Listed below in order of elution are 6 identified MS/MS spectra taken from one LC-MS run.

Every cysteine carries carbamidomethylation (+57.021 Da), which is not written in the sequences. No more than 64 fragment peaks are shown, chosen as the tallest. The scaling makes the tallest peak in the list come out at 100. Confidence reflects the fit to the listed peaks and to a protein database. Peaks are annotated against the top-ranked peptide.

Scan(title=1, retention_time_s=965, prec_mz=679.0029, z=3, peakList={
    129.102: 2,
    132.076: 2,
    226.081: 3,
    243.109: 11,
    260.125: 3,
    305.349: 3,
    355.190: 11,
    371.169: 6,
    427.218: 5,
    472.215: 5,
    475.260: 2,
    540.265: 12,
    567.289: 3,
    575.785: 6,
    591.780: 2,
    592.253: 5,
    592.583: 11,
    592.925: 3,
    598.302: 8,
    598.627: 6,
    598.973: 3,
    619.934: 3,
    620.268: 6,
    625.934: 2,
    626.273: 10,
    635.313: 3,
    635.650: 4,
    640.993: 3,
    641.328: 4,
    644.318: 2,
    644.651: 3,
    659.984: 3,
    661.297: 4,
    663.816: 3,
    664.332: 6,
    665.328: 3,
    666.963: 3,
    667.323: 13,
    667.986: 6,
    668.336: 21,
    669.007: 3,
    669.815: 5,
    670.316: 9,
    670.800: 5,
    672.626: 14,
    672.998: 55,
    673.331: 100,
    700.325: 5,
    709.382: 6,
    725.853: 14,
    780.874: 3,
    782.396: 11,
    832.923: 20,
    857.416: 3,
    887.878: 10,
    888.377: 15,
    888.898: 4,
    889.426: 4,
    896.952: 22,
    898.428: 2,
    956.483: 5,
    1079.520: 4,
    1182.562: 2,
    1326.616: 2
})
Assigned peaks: 475.260 y5; 709.382 y7 +PH; 355.190 y7^2; 427.218 y9^2 +GS; 1079.520 y11 +PE; 540.265 y11^2; 575.785 y12^2 +A; 668.336 y14^2 +GK; 725.853 y15^2 +D; 782.396 y16^2 +L; 832.923 y17^2 +T; 896.952 y18^2 +Q; 598.302 y18^3; 640.993 y19^3 +Q; 243.109 b2 +NQ; 371.169 b3 +Q; 472.215 b4 +T; 700.325 b6 +LD; 956.483 b9 +GKA; 1182.562 b11 +PE; 1326.616 b13 +GS; 663.816 b13^2; 780.874 b15^2 +PH; 226.081 b2-NH3; 567.289 b5-H2O; 672.998 precursor-H2O^3; 673.331 precursor-NH3^3; 641.328 y19^3 isotope
Assignment: NQQTLDGKAPEGSPHGGSVR, 99%
PTMs: none
Elemental formula: C83H135N29O31
Calculated mass: 2033.9879 Da
Intensity explained: 66%
Backbone bonds with an ion: 11 of 19

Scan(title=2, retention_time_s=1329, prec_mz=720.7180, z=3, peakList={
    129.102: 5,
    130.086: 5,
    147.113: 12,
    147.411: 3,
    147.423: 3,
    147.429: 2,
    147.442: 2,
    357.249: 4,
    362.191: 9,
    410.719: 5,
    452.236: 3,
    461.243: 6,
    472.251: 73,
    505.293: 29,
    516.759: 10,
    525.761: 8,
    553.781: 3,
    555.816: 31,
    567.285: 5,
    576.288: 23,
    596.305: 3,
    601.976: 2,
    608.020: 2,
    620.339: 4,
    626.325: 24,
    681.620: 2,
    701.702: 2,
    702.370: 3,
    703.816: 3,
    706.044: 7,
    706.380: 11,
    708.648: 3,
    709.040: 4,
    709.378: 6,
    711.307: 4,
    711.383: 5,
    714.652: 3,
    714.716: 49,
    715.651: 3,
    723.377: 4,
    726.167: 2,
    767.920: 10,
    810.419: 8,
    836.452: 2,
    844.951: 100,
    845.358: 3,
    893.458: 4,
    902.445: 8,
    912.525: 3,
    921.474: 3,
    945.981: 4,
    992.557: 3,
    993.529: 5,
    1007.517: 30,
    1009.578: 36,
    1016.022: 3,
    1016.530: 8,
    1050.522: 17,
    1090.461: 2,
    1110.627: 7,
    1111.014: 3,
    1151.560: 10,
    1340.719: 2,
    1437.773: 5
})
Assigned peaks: 147.113 y1 +K; 357.249 y3 +PL; 912.525 y8; 1009.578 y9 +P; 505.293 y9^2; 1110.627 y10 +T; 555.816 y10^2; 620.339 y11^2 +E; 1340.719 y12 +T; 1437.773 y13 +P; 767.920 y14^2 +P; 844.951 y16^2 +PG; 601.976 y17^3 +D; 945.981 y18^2 +S; 472.251 b4; 626.325 b6 +PG; 723.377 b7 +P; 362.191 b7^2; 410.719 b8^2 +P; 921.474 b9 +T; 461.243 b9^2; 1050.522 b10 +E; 525.761 b10^2; 1151.560 b11 +T; 576.288 b11^2; 902.445 b17^2; 1007.517 b19^2 +PL; 129.102 y1-H2O; 130.086 y1-NH3; 992.557 y9-NH3; 452.236 b9-H2O^2; 516.759 b10-H2O^2; 567.285 b11-H2O^2; 714.716 precursor-H2O^3
Assignment: LRSDPGPPTETPSQRPSPLK, 99%
PTMs: none
Elemental formula: C93H154N28O31
Calculated mass: 2159.1335 Da
Intensity explained: 83%
Backbone bonds with an ion: 12 of 19

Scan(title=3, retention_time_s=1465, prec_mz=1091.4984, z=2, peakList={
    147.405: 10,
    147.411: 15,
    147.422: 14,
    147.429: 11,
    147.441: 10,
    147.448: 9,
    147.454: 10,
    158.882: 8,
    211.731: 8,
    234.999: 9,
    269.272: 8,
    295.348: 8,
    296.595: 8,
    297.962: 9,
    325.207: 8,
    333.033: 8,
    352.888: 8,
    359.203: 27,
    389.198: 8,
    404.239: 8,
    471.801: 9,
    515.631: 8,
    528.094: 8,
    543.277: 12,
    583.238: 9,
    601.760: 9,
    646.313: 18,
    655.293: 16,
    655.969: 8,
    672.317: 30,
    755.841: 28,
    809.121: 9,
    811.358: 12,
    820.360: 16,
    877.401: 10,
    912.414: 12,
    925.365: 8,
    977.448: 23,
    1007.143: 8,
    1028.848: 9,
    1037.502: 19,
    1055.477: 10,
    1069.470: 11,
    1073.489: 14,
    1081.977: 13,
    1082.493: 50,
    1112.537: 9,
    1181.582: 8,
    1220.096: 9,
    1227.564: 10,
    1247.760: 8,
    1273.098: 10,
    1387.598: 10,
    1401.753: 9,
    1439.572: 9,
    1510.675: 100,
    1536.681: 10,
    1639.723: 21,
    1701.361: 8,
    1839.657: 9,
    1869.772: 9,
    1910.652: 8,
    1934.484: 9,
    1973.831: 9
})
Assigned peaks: 359.203 y3 +PSR; 646.313 y6 +SAE; 912.414 y8 +HE; 1112.537 y10 +TV; 1227.564 y11 +D; 1510.675 y14 +PAD; 755.841 y14^2; 1639.723 y15 +E; 820.360 y15^2; 977.448 y18^2 +NSL; 543.277 b5; 672.317 b6 +E; 1536.681 b14; 811.358 y15-H2O^2; 655.293 b6-NH3; 1082.493 precursor-H2O^2
Assignment: VENSLEPADDTVHESAEPSR, 90%
PTMs: none
Elemental formula: C89H140N26O38
Calculated mass: 2180.9822 Da
Intensity explained: 46%
Backbone bonds with an ion: 8 of 19

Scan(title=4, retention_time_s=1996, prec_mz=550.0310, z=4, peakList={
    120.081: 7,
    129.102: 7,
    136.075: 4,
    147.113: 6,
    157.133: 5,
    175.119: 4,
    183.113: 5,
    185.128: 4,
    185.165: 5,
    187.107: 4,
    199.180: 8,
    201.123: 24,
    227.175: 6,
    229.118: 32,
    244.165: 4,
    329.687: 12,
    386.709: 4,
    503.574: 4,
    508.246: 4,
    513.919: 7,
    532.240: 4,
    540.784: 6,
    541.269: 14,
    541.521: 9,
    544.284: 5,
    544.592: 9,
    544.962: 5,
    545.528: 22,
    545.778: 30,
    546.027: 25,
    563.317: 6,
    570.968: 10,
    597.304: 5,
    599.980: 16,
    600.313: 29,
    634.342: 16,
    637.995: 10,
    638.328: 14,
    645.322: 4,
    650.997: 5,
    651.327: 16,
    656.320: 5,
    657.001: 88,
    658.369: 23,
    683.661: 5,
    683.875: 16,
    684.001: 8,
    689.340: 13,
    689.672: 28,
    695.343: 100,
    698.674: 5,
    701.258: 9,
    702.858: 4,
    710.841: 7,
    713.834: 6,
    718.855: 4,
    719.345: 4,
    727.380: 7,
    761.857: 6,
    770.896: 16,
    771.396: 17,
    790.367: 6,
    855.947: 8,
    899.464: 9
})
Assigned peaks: 175.119 y1 +R; 658.369 y5; 329.687 y5^2; 386.709 y6^2 +N; 727.380 y12^2; 770.896 y13^2 +S; 855.947 y15^2 +GL; 570.968 y15^3; 899.464 y16^2 +S; 599.980 y16^3; 637.995 y17^3 +N; 657.001 y18^3 +G; 695.343 y19^3 +D; 229.118 b2 +LD; 513.919 b15^3; 544.284 y4-NH3; 761.857 b15-NH3^2; 201.123 a2; 545.528 precursor-H2O^4; 545.778 precursor-NH3^4; 546.027 precursor-NH3^4 isotope; 600.313 y16^3 isotope; 638.328 y17^3 isotope; 771.396 y13^2 isotope
Assignment: LDGNSGLSSEKISHNPWSLR, 99%
PTMs: none
Elemental formula: C94H149N29O32
Calculated mass: 2196.0923 Da
Intensity explained: 64%
Backbone bonds with an ion: 10 of 19

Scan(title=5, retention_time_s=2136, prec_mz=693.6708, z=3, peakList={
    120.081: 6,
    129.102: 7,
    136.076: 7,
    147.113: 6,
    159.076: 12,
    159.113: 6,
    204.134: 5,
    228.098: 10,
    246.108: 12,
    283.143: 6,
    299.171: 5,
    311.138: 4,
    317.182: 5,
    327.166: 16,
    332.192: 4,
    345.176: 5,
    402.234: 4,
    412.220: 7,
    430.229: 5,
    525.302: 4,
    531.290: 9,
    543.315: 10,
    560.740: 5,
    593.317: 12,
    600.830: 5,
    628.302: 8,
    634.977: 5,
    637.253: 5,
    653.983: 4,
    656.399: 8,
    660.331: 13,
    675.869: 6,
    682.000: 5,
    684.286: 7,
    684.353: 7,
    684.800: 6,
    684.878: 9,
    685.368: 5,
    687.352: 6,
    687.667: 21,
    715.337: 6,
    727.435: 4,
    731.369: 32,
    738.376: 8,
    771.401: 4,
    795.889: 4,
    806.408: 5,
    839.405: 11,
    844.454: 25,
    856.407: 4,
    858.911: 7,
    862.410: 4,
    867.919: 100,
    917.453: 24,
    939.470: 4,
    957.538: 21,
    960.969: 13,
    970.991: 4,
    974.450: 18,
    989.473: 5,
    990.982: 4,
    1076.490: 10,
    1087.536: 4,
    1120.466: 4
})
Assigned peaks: 147.113 y1 +K; 628.302 y5; 715.337 y6 +S; 974.450 y9 +GTT; 1087.536 y10 +L; 738.376 y13^2 +LQF; 795.889 y14^2 +D; 839.405 y15^2 +S; 867.919 y16^2 +G; 917.453 y17^2 +V; 960.969 y18^2 +S; 989.473 y19^2 +G; 159.076 b2 +TG; 246.108 b3 +S; 345.176 b4 +V; 129.102 y1-H2O; 858.911 y16-H2O^2; 228.098 b3-H2O; 327.166 b4-H2O; 317.182 a4; 687.667 precursor-H2O^3; 120.081 imm(F)
Assignment: TGSVGSDLQFLGTTSSHQEK, 99%
PTMs: none
Elemental formula: C87H139N25O34
Calculated mass: 2077.9916 Da
Intensity explained: 50%
Backbone bonds with an ion: 12 of 19

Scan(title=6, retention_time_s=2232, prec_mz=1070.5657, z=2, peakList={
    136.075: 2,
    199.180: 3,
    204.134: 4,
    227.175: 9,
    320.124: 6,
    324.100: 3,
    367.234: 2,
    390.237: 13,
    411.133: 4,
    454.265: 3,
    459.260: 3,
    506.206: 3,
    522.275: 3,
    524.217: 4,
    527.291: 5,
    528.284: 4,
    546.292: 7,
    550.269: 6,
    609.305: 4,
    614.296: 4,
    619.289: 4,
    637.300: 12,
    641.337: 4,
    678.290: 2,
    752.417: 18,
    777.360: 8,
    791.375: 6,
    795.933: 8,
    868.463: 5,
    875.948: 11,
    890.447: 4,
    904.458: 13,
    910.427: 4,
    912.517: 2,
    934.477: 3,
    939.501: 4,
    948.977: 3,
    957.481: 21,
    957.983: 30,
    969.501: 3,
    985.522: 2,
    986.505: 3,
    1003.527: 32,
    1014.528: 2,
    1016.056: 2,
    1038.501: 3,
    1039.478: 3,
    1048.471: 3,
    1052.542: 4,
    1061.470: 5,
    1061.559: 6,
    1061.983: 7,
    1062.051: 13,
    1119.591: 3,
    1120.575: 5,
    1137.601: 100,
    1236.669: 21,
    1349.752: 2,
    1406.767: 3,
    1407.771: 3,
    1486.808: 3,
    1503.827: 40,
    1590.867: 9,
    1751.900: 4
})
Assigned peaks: 204.134 y2 +GK; 527.291 y5 +HSV; 641.337 y6 +N; 868.463 y8 +NL; 939.501 y9 +A; 1137.601 y11 +PT; 1236.669 y12 +V; 1349.752 y13 +L; 1406.767 y14 +G; 1503.827 y15 +P; 752.417 y15^2; 1590.867 y16 +S; 795.933 y16^2; 957.481 y18^2 +YC; 227.175 b2 +II; 390.237 b3 +Y; 550.269 b4 +C; 637.300 b5 +S; 791.375 b7 +PG; 904.458 b8 +L; 1003.527 b9 +V; 875.948 b16^2; 1119.591 y11-H2O; 1120.575 y11-NH3; 1486.808 y15-NH3; 619.289 b5-H2O; 985.522 b9-H2O; 199.180 a2; 522.275 a4; 609.305 a5; 1061.559 precursor-H2O^2; 1062.051 precursor-NH3^2; 324.100 int. YC; 367.234 int. PGLV; 411.133 int. YCS; 524.217 int. IYCS; 136.075 imm(Y); 957.983 y18^2 isotope; 1407.771 y14 isotope
Assignment: IIYCSPGLVPTANLNHSVGK, 99%
PTMs: only the fixed ones
Elemental formula: C95H154N26O28S
Calculated mass: 2139.1147 Da
Intensity explained: 82%
Backbone bonds with an ion: 14 of 19

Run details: Conditions of this sample: run type: standard. Note that fragmentation was by HCD. No biological sample was used; the peptides were synthesised.